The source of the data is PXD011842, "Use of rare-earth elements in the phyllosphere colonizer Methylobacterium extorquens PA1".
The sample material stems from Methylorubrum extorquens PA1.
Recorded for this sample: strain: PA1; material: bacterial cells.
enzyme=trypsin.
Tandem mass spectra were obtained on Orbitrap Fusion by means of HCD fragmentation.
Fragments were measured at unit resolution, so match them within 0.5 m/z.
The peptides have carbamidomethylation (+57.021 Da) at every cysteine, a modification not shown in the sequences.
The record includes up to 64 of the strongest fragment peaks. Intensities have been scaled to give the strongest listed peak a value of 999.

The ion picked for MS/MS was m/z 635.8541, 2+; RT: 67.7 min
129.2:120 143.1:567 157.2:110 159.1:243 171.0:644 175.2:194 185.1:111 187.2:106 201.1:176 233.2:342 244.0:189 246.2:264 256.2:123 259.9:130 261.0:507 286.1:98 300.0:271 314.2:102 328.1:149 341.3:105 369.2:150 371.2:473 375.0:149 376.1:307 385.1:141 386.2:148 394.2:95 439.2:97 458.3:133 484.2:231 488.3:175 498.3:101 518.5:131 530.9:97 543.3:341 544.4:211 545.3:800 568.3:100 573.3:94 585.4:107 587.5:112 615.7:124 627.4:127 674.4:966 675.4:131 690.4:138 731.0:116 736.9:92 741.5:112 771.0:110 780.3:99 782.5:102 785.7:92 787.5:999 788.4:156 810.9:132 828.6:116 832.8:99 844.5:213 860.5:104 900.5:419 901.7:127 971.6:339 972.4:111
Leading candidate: AVEALIEGIEAR
ID confidence: confident
Also possible: none
Molecular formula: C55H95N15O19
Mass error: +0.6 ppm
Bonds covered: 9 of 11
Measured neutral mass: 1269.694 Da
Order not shown by the fragments: A1-V2, I9-E10
Explained peaks: 175.2 = y1 | 246.2 = y2 | 488.3 = y4 | 545.3 = y5 | 674.4 = y6 | 787.5 = y7 | 394.2 = y7^2 | 900.5 = y8 | 971.6 = y9 | 171.0 = b2 | 300.0 = b3 | 371.2 = b4 | 484.2 = b5 | 157.2 = y1-18 | 143.1 = a2 | 675.4 = y6+i | 788.4 = y7+i | 901.7 = y8+i | 972.4 = y9+i